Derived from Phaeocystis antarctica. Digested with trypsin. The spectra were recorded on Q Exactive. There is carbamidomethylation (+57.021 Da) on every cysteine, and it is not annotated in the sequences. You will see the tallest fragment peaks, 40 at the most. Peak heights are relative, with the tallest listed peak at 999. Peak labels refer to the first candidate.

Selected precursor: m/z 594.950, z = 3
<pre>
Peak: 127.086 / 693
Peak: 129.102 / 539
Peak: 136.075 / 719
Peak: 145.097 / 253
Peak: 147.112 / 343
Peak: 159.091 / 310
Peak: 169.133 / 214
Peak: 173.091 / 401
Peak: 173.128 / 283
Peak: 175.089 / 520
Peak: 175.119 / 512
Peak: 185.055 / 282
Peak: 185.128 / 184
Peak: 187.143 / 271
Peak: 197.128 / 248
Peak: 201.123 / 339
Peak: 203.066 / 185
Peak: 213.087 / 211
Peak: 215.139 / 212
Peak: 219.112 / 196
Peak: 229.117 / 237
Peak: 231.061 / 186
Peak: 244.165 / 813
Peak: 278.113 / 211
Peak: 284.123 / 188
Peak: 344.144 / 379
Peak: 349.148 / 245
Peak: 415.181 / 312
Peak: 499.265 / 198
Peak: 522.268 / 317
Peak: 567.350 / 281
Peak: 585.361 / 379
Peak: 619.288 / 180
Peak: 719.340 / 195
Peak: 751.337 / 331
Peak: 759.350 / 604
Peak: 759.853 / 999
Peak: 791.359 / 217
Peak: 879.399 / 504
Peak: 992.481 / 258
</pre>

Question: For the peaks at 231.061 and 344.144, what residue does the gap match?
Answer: Peak-to-peak difference 113.083; matches leucine or isoleucine (L/I), residue mass 113.084.

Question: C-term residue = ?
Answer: Residue: lysine (K).

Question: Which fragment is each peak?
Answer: 147.112 (y1 +K) | 244.165 (y2 +P) | 879.399 (y7) | 992.481 (y8 +I) | 231.061 (b2 +DD) | 344.144 (b3 +I) | 415.181 (b4 +A) | 791.359 (b7 +YNV) | 129.102 (y1-H2O) | 203.066 (a2) | 349.148 (int(AYN)) | 136.075 (immonium Y)

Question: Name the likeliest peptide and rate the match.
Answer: DDIAYNVIDMQNFPK
Est. probability: 99%